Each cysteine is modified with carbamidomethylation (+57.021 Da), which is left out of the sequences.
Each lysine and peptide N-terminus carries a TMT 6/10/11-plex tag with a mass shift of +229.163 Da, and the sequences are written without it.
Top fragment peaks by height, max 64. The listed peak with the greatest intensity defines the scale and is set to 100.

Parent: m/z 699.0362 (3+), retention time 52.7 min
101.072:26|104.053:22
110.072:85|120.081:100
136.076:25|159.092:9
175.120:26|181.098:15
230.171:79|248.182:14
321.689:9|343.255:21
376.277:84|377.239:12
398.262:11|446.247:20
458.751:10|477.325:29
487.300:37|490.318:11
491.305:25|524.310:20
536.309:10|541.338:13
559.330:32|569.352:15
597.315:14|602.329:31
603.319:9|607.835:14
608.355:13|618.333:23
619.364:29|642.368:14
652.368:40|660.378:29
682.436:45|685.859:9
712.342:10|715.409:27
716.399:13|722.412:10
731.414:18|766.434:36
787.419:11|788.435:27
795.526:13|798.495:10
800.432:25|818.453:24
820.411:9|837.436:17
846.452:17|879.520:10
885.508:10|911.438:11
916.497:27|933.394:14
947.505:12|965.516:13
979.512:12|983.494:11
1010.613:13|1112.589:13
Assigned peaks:
Imm-F 120.081
Imm-H 110.072
cleaved tag 230.171
y5 487.300
y6 602.329
y7 715.409
y1 175.120
b6-18 800.432
b6 818.453
b4 618.333
Imm-M 104.053
b2 446.247
b5 731.414
y8 846.452
b7 965.516
b8 1112.589
b7-18 947.505
Possible sequences: {"DTTALSFFHMLN(deam)GAALR": "near certain"}
Precursor mass error: +4.6 ppm; Share of listed intensity explained: 40%; Cleavages seen: 11 of 16; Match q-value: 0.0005; Protein: Leucine-rich PPR motif-containing protein, mitochondrial (LRPPRC, P42704); Neutral mass: 2094.087 Da; Order not shown by the fragments: D1-T2, T3-A4, G13-L16

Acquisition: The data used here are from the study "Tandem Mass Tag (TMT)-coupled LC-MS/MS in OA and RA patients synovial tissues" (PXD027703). Source organism: Homo sapiens. Sample conditions: run type: fraction series; material: synovial tissue; mixed groups: rheumatoid arthritis pools and osteoarthritis pools; extract: high pH reversed-phase peptide fraction. Protein cleavage by trypsin. Acquisition details: instrument Q Exactive, fragmentation HCD.